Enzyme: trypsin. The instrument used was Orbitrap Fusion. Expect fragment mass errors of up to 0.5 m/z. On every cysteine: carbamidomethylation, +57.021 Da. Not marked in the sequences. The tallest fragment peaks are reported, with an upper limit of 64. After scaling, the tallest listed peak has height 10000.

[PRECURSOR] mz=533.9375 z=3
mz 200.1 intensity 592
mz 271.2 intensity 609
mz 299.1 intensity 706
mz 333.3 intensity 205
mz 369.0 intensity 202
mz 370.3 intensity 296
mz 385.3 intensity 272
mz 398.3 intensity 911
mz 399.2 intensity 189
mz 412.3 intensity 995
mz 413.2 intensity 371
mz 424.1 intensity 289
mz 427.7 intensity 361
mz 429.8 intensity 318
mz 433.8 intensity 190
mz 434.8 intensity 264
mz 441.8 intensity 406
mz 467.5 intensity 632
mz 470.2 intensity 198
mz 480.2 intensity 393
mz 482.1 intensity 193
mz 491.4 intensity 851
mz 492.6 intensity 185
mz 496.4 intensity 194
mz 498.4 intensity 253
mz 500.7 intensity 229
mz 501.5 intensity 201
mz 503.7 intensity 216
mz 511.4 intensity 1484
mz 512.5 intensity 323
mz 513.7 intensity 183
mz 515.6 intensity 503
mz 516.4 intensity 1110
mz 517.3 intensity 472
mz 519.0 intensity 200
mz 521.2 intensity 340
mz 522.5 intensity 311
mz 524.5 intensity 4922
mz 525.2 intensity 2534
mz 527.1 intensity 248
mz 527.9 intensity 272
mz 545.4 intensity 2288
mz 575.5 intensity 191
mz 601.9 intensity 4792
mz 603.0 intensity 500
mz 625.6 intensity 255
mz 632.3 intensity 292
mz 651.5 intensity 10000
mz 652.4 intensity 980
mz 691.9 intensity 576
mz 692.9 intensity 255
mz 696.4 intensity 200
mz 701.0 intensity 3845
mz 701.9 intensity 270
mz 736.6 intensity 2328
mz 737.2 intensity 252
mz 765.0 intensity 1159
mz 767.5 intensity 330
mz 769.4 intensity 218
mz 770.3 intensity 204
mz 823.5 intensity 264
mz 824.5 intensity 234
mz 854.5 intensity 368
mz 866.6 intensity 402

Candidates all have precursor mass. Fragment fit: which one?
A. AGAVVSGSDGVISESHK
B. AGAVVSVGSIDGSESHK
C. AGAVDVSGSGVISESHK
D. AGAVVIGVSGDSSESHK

Best fit: D
Count of matched b and y ions: 9 for A, 10 for B, 8 for C and 14 for D.

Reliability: confident, 99%
What each peak is:
545.4,y11^2
601.9,y12^2 +I
651.5,y13^2 +V
701.0,y14^2 +V
736.6,y15^2 +A
491.4,y15^3
765.0,y16^2 +G
200.1,b3 +AGA
299.1,b4 +V
398.3,b5 +V
511.4,b6 +I
399.2,b5 isotope
512.5,b6 isotope